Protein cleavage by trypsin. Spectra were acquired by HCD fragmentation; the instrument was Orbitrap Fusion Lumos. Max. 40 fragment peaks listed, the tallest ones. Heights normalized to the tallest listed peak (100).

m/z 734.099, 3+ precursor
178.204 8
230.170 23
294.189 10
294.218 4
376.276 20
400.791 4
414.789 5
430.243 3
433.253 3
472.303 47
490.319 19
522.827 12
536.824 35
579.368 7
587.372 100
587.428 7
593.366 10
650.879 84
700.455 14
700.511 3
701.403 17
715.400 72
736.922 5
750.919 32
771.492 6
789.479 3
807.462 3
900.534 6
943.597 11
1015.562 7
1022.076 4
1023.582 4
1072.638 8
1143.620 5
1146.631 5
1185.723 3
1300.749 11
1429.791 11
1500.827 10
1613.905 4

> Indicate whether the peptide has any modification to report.
Yes, modified as follows: a TMT 6/10/11-plex tag on the N-terminus, a TMT 6/10/11-plex tag on K1 and a TMT 6/10/11-plex tag on K13.

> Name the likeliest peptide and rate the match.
{"(+229.16)-K(+229.16)LQDEIDEALPNK(+229.16)": 0.99}

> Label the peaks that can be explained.
intact tag	230.170
y3++	294.189
b1++	294.218
y1+	376.276
b3++	414.789
b4++	472.303
y2+	490.319
b5++	536.824
y3+	587.372
b1+	587.428
b6++	593.366
b7++	650.879
y4+	700.455
b2+	700.511
b8++	715.400
b9++	750.919
y5+	771.492
b10++	807.462
y6+	900.534
b4+	943.597
y7+	1015.562
b5+	1072.638
b6+	1185.723
b7+	1300.749
b8+	1429.791
b9+	1500.827
b10+	1613.905

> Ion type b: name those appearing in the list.
b1, b2, b3, b4, b5, b6, b7, b8, b9 and b10.

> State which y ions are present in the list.
y1, y2, y3, y4, y5, y6 and y7.